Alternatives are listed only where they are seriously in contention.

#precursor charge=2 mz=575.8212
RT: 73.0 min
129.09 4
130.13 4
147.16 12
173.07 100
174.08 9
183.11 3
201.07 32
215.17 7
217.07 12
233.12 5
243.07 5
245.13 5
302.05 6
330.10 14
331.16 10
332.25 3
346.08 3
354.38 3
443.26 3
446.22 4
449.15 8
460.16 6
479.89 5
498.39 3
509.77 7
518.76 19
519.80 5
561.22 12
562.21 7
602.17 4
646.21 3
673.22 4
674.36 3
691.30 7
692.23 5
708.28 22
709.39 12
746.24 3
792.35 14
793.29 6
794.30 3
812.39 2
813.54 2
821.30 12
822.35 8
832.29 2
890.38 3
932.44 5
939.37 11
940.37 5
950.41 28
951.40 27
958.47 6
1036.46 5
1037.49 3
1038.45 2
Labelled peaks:
y1 +K: 147.16
y3 +AI: 331.16
y4 +E: 460.16
y5 +T: 561.22
y6 +F: 708.28
y7 +L: 821.30
y8 +E: 950.41
b2 +SI: 201.07
b3 +E: 330.10
y1-H2O: 129.09
y2-NH3: 243.07
y8-H2O: 932.44
b2-H2O: 183.11
b6-H2O: 673.22
a2: 173.07
a3: 302.05
a7: 792.35
y6 M+1: 709.39
y7 M+1: 822.35
Assignment: SIELFTEAIK
Confidence in the match: near certain, 99%
Formula: C53H87N11O17; Calculated monoisotopic mass: 1149.6281 Da; Precursor error: -0.3 ppm; Bond coverage: 7 of 9; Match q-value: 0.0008; Stretches of unproven order: S1-I2, A8-I9

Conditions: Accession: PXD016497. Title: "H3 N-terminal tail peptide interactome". Sample origin: Xenopus laevis. Conditions of this sample: material: egg extract; extract: biotinylated H3.3 N-terminal tail peptide pull-down, streptavidin beads. The protein sample was treated with trypsin for digestion. Spectra from Orbitrap Fusion, fragmentation method HCD. The fragment scans are low resolution (about ±0.5 m/z).